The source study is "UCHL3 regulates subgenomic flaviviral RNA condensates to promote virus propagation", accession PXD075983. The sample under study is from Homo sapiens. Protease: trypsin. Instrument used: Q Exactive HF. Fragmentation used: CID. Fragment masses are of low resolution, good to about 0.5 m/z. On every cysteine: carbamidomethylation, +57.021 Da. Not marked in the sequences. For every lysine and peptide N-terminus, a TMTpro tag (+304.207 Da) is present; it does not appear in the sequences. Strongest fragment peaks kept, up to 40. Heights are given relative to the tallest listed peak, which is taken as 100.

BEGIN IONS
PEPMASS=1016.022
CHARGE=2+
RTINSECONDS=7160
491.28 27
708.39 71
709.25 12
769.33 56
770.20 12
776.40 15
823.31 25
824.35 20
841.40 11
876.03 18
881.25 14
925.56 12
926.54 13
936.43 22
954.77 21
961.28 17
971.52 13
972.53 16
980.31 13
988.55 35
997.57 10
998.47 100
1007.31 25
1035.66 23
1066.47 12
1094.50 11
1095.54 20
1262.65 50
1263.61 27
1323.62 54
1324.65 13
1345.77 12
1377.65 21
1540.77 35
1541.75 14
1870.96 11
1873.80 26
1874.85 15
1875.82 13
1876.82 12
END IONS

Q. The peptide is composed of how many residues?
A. Peptide length = 14 residues.

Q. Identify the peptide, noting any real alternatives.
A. {"ADYDNLVLDYEQLR": "99%"}

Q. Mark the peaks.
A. [(491.28, "b2"), (708.39, "y5"), (709.25, "y5 M+1"), (769.33, "b4"), (770.20, "b4 M+1"), (823.31, "y6"), (936.43, "y7"), (1007.31, "prec-H2O++"), (1035.66, "y8"), (1095.54, "b7"), (1262.65, "y10"), (1263.61, "y10 M+1"), (1323.62, "b9"), (1324.65, "b9 M+1"), (1377.65, "y11"), (1540.77, "y12"), (1541.75, "y12 M+1")]

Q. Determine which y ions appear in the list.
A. y5, y6, y7, y8, y10, y11 and y12.

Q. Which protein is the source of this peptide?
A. Centromere-associated protein E (CENPE, Q02224), residues 505 to 518.

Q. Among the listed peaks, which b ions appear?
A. b2, b4, b7 and b9.

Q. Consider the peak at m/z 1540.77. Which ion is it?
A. The ion observed at m/z 1540.77 is y12. It represents the last 12 residues (YDNLVLDYEQLR), charge 1+.